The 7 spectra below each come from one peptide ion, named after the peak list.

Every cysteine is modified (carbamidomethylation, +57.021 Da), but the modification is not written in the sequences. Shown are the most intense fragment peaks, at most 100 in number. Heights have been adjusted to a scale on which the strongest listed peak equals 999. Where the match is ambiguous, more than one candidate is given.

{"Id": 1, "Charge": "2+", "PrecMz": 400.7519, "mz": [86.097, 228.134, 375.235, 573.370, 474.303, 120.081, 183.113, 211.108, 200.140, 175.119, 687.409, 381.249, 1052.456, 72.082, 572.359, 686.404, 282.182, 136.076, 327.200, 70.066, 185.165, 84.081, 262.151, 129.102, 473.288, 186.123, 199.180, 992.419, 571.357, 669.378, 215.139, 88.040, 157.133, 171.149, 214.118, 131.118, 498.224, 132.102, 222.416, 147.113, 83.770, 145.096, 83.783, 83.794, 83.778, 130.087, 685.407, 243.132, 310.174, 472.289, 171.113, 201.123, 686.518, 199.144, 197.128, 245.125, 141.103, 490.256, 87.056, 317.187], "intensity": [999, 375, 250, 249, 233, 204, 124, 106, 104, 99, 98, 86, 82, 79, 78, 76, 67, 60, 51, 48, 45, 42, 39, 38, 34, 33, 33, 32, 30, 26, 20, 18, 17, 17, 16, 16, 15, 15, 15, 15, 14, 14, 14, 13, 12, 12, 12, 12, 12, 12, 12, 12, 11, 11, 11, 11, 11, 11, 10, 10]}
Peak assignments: 72.082 (V immonium), 86.097 (L/I immonium), 87.056 (N immonium), 171.149 (int. VV-CO), 175.119 (y1), 183.113 (int. LS-H2O), 186.123 (int. NV-CO), 199.144 (int. VV), 200.140 (a2), 201.123 (int. LS), 211.108 (b2-NH3), 214.118 (int. NV), 228.134 (b2), 245.125 (y2-NH3), 262.151 (y2), 310.174 (b3-NH3), 327.200 (b3), 375.235 (y3), 474.303 (y4), 573.370 (y5), 687.409 (y6)
Putative peptide: LNVVLSR
ID confidence: 0.90
Other candidates: LNVVISR, 0.05
The I/L forms fit the peaks equally well.
Observed mass: 799.489 Da

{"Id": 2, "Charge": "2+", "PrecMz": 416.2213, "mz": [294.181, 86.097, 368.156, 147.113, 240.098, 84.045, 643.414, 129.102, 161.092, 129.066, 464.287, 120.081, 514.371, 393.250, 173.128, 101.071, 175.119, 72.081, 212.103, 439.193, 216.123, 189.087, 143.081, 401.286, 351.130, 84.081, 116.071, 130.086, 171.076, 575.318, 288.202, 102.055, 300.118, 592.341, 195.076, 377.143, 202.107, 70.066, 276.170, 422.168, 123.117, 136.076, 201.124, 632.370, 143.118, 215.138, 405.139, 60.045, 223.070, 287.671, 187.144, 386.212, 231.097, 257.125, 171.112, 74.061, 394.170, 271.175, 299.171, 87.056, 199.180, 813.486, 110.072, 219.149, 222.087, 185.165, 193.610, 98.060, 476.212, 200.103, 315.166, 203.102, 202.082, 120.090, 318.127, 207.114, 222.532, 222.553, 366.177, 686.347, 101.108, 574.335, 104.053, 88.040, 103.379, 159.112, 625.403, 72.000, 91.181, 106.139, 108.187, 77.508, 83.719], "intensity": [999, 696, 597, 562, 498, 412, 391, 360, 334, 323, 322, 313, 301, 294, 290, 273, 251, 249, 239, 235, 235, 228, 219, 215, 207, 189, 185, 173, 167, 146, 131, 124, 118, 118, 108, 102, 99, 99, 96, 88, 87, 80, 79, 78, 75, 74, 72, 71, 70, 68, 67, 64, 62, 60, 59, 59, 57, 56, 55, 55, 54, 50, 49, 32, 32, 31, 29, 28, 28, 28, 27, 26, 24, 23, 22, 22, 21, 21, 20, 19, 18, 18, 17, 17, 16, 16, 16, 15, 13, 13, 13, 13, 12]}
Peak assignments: 72.081 (V immonium), 84.045 (a1), 84.081 (K-NH3 immonium), 101.071 (Q immonium), 101.108 (K immonium), 120.081 (F immonium), 129.102 (y1-H2O), 130.086 (y1-NH3), 143.118 (int. AV-CO), 147.113 (y1), 171.112 (int. AV), 200.103 (int. QA), 212.103 (a2), 222.087 (b2-H2O), 223.070 (b2-NH3), 240.098 (b2), 257.125 (int. QQ), 276.170 (y2-H2O), 294.181 (y2), 299.171 (int. QAV), 351.130 (b3-NH3), 368.156 (b3), 393.250 (y3), 422.168 (b4-NH3), 439.193 (b4), 464.287 (y4), 575.318 (y5-NH3), 592.341 (y5)
Putative peptide: [Gln->pyro-Glu]-QQQAVFK
ID confidence: 0.99
Other candidates: nothing close
Observed mass: 830.428 Da

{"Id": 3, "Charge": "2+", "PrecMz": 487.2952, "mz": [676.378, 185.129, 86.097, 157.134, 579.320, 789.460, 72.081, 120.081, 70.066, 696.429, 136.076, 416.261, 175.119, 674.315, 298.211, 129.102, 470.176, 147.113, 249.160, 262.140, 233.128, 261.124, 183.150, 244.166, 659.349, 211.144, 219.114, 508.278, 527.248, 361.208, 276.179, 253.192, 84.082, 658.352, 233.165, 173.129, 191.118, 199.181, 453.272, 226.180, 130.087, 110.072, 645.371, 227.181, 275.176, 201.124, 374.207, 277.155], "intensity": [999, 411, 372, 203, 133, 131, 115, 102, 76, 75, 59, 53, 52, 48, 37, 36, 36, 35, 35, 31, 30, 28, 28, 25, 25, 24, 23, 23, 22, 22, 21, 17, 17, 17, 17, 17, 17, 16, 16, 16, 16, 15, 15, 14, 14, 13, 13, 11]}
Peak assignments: 70.066 (P immonium), 86.097 (L/I immonium), 136.076 (Y immonium), 157.134 (a2), 175.119 (y1), 183.150 (int. LP-CO), 185.129 (b2), 211.144 (int. LP), 233.128 (int. PY-CO), 249.160 (int. YL-CO), 261.124 (int. PY), 277.155 (int. YL), 298.211 (b3), 374.207 (int. LPY), 416.261 (y3), 579.320 (y4), 659.349 (y5-NH3), 676.378 (y5), 789.460 (y6)
Putative peptide: ALLPYLQR
ID confidence: 0.90
Other candidates: AILPYLQR, 0.05
The I/L forms fit the peaks equally well.
Observed mass: 972.576 Da

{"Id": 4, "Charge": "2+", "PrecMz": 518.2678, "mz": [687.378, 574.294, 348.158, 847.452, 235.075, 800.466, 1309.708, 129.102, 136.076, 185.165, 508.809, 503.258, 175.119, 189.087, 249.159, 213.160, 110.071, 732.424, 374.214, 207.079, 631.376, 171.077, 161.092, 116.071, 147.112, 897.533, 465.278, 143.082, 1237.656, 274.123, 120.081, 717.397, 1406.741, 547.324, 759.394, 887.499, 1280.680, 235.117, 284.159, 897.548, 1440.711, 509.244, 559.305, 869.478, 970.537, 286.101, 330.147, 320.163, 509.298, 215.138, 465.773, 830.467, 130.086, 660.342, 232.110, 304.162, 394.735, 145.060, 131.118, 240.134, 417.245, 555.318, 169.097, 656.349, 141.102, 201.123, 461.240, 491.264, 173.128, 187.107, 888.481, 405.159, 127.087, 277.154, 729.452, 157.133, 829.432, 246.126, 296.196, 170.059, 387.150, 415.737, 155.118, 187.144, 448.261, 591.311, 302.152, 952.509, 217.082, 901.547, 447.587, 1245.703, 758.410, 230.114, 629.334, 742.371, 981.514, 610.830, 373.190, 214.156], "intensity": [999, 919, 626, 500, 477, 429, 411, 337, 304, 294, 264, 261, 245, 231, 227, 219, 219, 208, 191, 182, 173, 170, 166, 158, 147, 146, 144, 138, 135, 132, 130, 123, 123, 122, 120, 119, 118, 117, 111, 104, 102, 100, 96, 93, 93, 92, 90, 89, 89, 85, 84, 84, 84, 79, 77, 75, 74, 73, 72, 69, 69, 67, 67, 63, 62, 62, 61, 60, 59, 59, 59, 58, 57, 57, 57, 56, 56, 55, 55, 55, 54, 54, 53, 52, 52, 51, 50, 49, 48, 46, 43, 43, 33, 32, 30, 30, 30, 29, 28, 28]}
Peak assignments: 161.092 (a2), 171.077 (b2-H2O), 175.119 (y1), 189.087 (b2), 286.101 (b3-H2O), 304.162 (y2), 387.150 (b4-H2O), 405.159 (b4), 417.245 (y3), 631.376 (y5), 732.424 (y6), 847.452 (y7)
Putative peptide: STDTLTLER
ID confidence: 0.99
Other candidates: nothing close
Observed mass: 1034.521 Da

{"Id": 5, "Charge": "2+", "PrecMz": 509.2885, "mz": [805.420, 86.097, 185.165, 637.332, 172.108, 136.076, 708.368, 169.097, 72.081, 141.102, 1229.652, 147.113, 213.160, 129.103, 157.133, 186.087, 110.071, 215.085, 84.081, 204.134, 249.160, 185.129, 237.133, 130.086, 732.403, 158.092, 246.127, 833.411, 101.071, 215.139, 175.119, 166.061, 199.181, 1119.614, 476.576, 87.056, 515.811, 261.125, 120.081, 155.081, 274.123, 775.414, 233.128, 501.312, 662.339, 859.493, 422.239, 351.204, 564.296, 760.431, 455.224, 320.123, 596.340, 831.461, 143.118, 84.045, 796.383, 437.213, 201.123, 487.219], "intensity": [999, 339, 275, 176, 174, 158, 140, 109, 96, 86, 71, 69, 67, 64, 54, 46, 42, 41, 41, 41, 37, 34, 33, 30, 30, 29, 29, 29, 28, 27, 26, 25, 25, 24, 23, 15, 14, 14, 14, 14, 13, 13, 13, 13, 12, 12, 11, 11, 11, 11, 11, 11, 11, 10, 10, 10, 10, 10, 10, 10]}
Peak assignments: 72.081 (V immonium), 84.081 (K-NH3 immonium), 86.097 (L/I immonium), 120.081 (F immonium), 129.103 (y1-H2O), 130.086 (y1-NH3), 141.102 (int. PA-CO), 147.113 (y1), 169.097 (int. PA), 185.165 (a2), 204.134 (y2), 213.160 (b2), 351.204 (y3), 422.239 (y4), 455.224 (int. PAGASA), 596.340 (b7), 637.332 (y7), 708.368 (y8), 805.420 (y9)
Putative peptide: VIPAGASAFGK
ID confidence: 0.99
Other candidates: nothing close
Observed mass: 1016.562 Da

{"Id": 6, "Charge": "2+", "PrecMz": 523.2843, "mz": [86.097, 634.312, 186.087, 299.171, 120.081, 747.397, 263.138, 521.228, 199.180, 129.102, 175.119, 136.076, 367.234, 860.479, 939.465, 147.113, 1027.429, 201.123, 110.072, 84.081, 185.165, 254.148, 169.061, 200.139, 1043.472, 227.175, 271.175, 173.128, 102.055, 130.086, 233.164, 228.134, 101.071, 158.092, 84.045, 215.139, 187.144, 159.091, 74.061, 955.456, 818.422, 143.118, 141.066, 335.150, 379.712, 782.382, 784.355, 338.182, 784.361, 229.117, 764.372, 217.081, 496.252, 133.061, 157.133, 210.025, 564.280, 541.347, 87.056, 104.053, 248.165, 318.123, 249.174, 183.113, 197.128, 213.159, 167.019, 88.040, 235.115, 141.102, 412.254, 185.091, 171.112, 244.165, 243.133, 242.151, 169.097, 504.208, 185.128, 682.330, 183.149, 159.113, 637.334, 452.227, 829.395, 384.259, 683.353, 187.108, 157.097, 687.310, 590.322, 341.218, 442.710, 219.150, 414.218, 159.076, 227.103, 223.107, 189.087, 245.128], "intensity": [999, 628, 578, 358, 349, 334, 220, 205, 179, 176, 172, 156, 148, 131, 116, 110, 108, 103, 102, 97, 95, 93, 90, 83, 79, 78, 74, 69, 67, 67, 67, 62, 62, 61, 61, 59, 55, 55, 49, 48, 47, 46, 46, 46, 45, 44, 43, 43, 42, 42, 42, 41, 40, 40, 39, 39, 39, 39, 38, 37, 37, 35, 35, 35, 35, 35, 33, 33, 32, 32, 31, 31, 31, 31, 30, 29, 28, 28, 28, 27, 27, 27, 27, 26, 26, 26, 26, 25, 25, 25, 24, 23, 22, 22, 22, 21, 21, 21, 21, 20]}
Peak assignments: 86.097 (L/I immonium), 87.056 (N immonium), 158.092 (a2), 159.091 (W immonium), 169.061 (b2-NH3), 175.119 (y1), 186.087 (b2), 199.180 (int. LI-CO), 200.139 (int. NL-CO), 227.175 (int. LI), 228.134 (int. NL), 271.175 (a3), 299.171 (b3), 318.123 (y2-NH3), 335.150 (y2), 341.218 (int. NLI), 384.259 (a4), 412.254 (b4), 521.228 (y3), 634.312 (y4), 747.397 (y5), 860.479 (y6)
Putative peptide: ANLILWCR
ID confidence: 0.99
Other candidates: nothing close
Observed mass: 1044.554 Da

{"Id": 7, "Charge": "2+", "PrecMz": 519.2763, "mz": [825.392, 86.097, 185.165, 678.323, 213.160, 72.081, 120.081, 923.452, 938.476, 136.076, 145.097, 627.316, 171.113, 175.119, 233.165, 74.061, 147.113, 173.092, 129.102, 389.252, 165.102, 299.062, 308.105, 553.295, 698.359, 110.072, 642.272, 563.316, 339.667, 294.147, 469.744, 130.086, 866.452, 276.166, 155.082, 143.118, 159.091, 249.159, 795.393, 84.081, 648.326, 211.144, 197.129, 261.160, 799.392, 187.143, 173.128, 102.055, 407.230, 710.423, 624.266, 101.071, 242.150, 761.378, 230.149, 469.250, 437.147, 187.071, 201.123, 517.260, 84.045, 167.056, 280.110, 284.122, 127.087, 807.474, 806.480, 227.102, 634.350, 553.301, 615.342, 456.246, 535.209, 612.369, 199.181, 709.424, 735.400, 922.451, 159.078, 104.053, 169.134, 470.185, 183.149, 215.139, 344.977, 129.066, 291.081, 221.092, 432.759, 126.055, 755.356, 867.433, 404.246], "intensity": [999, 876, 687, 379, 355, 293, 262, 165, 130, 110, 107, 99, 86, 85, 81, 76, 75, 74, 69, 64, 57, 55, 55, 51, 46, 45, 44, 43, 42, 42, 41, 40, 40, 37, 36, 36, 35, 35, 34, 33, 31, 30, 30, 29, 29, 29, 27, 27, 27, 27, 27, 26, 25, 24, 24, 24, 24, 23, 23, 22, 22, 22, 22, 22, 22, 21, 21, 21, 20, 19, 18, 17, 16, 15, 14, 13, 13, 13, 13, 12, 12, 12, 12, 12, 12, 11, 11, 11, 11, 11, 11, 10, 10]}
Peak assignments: 72.081 (V immonium), 74.061 (T immonium), 84.045 (E-H2O immonium), 86.097 (L/I immonium), 102.055 (E immonium), 120.081 (F immonium), 175.119 (y1), 185.165 (a2), 187.143 (int. IT-CO), 197.129 (int. IT-H2O), 213.160 (b2), 215.139 (int. IT), 233.165 (int. LF-CO), 261.160 (int. LF), 276.166 (y2), 280.110 (int. FC-CO), 308.105 (int. FC), 339.667 (y5++), 389.252 (y3), 437.147 (int. FCE), 469.744 (y7++), 678.323 (y5), 825.392 (y6), 938.476 (y7)
Putative peptide: VLFCEITR
ID confidence: 0.99
Other candidates: nothing close
Observed mass: 1036.538 Da

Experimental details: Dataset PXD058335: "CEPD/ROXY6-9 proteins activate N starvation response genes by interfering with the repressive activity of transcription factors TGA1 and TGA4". Material from Arabidopsis thaliana was analysed. The proteins underwent trypsin digestion. Note that the instrument was Q Exactive HF. These are deconvoluted peaks, so an ion of higher charge, the precursor included, can appear at its 1+ m/z.